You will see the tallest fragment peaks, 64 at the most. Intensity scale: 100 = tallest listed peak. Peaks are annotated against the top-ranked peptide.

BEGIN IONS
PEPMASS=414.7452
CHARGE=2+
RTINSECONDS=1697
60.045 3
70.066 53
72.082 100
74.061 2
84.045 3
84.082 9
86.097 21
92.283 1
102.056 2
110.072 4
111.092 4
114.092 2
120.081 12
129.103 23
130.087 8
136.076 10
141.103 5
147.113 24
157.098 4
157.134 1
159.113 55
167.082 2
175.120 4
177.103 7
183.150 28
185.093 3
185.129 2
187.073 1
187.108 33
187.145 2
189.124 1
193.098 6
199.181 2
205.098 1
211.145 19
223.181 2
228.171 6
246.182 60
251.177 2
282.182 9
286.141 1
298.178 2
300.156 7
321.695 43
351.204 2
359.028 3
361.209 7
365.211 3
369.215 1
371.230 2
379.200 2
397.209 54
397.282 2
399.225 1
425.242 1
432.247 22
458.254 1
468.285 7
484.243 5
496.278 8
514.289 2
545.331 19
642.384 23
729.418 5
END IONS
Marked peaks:
y1+	147.113
y2+	246.182
y3+	361.209
y4+	432.247
y5+	545.331
y6+	642.384
y6++	321.695
y7+	729.418
y7++	365.211
b2+	187.108
b5+	468.285
y1-H2O+	129.103
y1-NH3+	130.087
y2-H2O+	228.171
a2+	159.113
int. SP-CO	157.098
int. LA-CO	157.134
int. SP-H2O	167.082
int. PL-CO	183.150
int. SP	185.093
int. LA	185.129
int. AD	187.073
int. PL	211.145
int. PLA	282.182
int. ADV	286.141
int. SPL	298.178
int. LAD	300.156
int. SPLA	369.215
int. PLAD	397.209
int. LADV	399.225
int. PLADV	496.278
imm(S)	60.045
imm(P)	70.066
imm(V)	72.082
imm(K-NH3)	84.082
imm(L/I)	86.097
Ranked matches:
- VSPLADVK (0.99)
Formula: C37H65N9O12 | Theoretical neutral mass: 827.4753 Da | Intensity explained: 88% | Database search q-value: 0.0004 | Protein: Methyltransferase type 11 domain-containing protein (FUG_LOCUS258093, A0A4U9FD98) | Position in protein: 238-245 | Neutral mass: 827.476 Da

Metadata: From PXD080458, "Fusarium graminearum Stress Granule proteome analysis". Organism of origin: Fusarium graminearum. The protease used was trypsin. MS used: Q Exactive.